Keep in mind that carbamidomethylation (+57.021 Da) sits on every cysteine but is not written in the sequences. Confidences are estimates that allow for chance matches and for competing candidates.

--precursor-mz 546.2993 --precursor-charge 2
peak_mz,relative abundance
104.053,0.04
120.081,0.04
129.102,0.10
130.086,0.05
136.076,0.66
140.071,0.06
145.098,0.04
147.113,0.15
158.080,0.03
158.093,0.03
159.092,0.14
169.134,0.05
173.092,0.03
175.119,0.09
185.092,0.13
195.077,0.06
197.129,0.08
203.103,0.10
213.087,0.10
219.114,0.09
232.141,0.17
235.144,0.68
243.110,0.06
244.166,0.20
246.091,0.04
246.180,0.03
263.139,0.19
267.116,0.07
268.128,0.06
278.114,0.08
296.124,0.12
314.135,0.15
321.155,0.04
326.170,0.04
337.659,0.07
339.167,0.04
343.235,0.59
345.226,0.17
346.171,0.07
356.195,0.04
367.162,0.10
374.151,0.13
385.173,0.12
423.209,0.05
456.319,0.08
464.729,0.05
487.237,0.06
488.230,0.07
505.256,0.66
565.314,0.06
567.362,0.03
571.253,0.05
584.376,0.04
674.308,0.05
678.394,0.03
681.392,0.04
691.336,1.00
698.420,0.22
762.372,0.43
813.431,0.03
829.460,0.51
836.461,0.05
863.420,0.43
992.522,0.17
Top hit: VYMNQLPVK, 0.99
PTMs: none; Elemental formula: C50H82N12O13S; Theoretical neutral mass: 1090.5845 Da; Precursor error: -0.4 ppm; Explained intensity: 39%; Backbone bonds with an ion: 8 of 8; Source protein: Proteasome-interacting protein CIC1 (CIC1, P38779); Taxon: Saccharomyces cerevisiae; Measured neutral mass: 1090.584 Da; Residues the ladder does not order: none
Fragment matches: 147.113 [y1] | 246.180 [y2] | 343.235 [y3] | 456.319 [y4] | 584.376 [y5] | 698.420 [y6] | 829.460 [y7] | 992.522 [y8] | 263.139 [b2] | 129.102 [y1-H2O] | 130.086 [y1-NH3] | 681.392 [y6-NH3] | 235.144 [a2] | 356.195 [internal NQL] | 374.151 [internal MNQ] | 104.053 [immonium M] | 136.076 [immonium Y]
Apparently also in the isolation window: ETTAWCIGR, 2+, precursor 547.26. Ions: 175.119 [y1] | 232.141 [y2] | 345.226 [y3] | 505.256 [y4] | 691.336 [y5] | 762.372 [y6] | 863.420 [y7]

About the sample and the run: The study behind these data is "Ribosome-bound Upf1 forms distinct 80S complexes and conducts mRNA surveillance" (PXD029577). The biological material was derived from Saccharomyces cerevisiae. Sample details: method: Orbitrap Fusion Lumos, C-terminal FLAG tag dataset. Proteins were proteolysed with trypsin.